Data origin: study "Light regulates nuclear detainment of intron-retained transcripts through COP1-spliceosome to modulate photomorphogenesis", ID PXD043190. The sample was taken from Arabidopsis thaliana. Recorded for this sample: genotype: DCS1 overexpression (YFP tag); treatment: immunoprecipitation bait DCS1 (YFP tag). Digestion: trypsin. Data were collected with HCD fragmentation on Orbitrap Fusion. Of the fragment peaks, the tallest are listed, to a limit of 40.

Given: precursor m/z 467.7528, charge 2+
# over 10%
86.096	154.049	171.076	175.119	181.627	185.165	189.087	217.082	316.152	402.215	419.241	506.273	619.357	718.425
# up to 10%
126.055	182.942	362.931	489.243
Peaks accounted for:
mz,ion
175.119,y1
419.241,y3
506.273,y4
619.357,y5
718.425,y6
217.082,b2
316.152,b3
402.215,y3-NH3
489.243,y4-NH3
189.087,a2
86.096,Imm-L/I
Hits:
* SEVLSPFR, probability 99%
Formula: C42H67N11O13
Error: -1.0 ppm
Cleavages seen: 5 of 7
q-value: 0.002
Observed mass: 933.491 Da
Order not shown by the fragments: S1-E2, P6-F7